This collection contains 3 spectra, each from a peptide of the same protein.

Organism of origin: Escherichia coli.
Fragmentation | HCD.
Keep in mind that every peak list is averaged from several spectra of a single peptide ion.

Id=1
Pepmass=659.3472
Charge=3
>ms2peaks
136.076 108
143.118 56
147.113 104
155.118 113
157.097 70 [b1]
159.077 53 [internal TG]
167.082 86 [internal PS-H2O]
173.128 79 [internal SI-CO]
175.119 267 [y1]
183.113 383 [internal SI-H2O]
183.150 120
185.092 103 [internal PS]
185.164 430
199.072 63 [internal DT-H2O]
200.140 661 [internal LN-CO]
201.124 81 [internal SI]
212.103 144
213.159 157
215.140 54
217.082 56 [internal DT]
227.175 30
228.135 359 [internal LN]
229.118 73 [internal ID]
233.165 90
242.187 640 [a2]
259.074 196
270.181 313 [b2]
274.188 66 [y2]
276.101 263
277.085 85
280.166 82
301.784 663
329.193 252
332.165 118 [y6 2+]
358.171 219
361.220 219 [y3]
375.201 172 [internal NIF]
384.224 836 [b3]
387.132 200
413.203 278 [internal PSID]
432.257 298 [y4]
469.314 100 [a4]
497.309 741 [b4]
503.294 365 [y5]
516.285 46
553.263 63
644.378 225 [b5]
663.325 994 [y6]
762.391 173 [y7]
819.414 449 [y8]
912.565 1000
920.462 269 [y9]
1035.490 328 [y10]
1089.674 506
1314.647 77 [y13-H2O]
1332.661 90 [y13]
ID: (cam)-VLNIFPSIDTGVC(cam)AASVR (confidence 99%)

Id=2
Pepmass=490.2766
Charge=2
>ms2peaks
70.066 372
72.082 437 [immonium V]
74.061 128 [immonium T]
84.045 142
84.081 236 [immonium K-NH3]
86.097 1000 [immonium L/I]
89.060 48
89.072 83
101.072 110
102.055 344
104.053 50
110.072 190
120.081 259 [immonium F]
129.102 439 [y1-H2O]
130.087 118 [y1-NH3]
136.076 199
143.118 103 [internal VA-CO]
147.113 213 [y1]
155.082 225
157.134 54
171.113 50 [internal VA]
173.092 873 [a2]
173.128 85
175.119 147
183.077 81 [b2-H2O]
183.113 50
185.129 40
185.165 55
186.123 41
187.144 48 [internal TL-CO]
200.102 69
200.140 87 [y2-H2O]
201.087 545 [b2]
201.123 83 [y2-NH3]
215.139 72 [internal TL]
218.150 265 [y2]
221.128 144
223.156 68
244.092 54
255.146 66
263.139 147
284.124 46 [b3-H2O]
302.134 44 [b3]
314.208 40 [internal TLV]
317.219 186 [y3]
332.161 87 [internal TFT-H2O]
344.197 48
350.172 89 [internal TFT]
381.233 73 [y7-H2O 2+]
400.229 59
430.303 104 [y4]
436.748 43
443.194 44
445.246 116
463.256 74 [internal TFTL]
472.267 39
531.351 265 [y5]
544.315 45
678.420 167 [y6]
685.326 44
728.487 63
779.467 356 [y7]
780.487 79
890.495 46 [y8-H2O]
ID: AQ(deam)TFTLVAK (confidence 99%)

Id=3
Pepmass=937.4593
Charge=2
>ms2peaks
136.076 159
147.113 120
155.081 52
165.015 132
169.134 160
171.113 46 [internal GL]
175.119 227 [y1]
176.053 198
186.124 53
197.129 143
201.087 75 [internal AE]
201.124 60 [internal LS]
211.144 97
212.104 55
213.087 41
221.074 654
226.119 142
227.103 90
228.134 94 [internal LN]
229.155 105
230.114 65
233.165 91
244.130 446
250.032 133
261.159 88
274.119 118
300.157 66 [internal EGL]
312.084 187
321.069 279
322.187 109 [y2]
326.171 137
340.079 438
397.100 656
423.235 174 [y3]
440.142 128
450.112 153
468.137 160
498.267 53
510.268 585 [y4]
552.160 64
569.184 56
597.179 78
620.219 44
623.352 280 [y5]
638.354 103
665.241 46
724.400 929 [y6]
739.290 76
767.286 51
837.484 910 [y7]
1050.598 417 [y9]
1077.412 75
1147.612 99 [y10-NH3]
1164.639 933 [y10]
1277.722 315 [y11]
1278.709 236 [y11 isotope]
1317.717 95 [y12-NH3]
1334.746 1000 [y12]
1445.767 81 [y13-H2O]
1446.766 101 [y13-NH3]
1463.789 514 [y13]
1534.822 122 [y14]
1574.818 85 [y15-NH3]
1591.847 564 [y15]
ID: FC(diox)GAEGLNNVITLSTFR (confidence 99%)

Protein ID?
Thiol peroxidase (tpx, P0A862).

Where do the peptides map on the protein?
AQTFTLVAK (25-33), VLNIFPSIDTGVCAASVR (49-66), FCGAEGLNNVITLSTFR (94-110).

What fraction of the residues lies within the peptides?
Coverage: 44 of 168 residues, 26%.